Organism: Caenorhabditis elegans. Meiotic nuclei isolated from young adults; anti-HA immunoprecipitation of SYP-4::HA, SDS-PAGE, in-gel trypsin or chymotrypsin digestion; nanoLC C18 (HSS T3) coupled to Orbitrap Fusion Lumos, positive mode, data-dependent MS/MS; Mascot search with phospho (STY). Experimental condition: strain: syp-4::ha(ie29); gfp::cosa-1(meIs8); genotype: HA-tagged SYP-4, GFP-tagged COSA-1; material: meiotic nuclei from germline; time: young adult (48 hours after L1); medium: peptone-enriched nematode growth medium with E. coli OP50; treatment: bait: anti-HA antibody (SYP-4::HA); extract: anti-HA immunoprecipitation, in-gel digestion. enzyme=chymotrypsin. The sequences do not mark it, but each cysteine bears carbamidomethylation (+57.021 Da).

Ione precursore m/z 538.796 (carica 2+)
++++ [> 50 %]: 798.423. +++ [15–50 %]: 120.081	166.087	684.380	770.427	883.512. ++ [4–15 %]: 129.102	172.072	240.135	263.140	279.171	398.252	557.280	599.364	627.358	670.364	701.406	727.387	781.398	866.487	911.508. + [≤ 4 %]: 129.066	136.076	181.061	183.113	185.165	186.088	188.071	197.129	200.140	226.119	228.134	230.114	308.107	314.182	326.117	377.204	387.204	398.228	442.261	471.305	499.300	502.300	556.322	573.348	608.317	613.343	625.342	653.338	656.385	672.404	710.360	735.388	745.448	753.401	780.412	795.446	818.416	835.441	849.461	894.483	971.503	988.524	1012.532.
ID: AGIRTQGNLF
ID confidence: 0.99
PTMs: none
Elemental formula: C47H77N15O14
Calculated mass: 1075.5774 Da
Intensity explained: 74%
Cleavages seen: 8 of 9
Source protein: Protein disulfide-isomerase (pdi-3, G5ED07)
Organism: Caenorhabditis elegans
Order not shown by the fragments: A1-G2
Assigned peaks: 120.081 -> imm(F) | 129.066 -> b2 | 166.087 -> y1 | 172.072 -> internal GN | 186.088 -> internal QG | 200.140 -> internal NL-CO | 228.134 -> internal NL | 230.114 -> internal TQ | 279.171 -> y2 | 314.182 -> b6 2+ | 398.252 -> b4 | 471.305 -> a5 | 499.300 -> b5 | 599.364 -> a6 | 627.358 -> b6 | 656.385 -> a7 | 684.380 -> b7 | 770.427 -> a8 | 780.412 -> b8-H2O | 781.398 -> b8-NH3 | 798.423 -> b8 | 818.416 -> y7-NH3 | 835.441 -> y7 | 883.512 -> a9 | 894.483 -> b9-NH3 | 911.508 -> b9 | 988.524 -> y9-NH3